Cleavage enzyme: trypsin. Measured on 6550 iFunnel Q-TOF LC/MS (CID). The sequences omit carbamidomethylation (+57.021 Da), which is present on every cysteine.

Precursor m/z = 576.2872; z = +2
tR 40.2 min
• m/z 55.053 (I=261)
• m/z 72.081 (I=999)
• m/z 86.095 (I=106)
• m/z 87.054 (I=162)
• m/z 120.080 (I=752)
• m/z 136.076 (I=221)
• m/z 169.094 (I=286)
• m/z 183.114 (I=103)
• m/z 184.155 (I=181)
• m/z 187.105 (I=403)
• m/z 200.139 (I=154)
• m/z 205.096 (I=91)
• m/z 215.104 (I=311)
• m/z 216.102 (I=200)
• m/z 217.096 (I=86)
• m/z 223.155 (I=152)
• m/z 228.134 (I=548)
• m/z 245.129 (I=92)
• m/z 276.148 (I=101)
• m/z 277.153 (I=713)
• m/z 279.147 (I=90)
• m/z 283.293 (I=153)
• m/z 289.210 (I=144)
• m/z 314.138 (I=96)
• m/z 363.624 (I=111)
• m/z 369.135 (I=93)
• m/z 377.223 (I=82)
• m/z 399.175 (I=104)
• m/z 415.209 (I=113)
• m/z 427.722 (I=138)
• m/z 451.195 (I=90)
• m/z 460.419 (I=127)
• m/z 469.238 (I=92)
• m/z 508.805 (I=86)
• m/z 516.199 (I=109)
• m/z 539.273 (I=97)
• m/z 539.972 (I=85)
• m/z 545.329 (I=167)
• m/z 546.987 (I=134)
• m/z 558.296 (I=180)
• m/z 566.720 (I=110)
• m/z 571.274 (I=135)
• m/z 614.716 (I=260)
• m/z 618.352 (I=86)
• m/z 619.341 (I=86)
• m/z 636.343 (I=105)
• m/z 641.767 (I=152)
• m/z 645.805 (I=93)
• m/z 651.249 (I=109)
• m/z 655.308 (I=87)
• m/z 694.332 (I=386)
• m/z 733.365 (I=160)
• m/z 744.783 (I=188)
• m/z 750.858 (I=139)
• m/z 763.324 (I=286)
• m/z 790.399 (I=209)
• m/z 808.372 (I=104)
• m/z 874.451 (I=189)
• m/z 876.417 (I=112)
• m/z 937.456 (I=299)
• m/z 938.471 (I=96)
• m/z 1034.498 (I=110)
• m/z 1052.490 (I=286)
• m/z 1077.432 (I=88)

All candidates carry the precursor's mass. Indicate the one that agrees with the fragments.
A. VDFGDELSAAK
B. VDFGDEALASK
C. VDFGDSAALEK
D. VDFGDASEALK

Option C.

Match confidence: 99%
Fragment matches:
618.352: y6
733.365: y7
790.399: y8
937.456: y9
469.238: y9²⁺
1052.490: y10
215.104: b2
763.324: b8
876.417: b9
1034.498: y10-H2O
516.199: b5-H2O
187.105: a2
72.081: imm V
86.095: imm L/I
120.080: imm F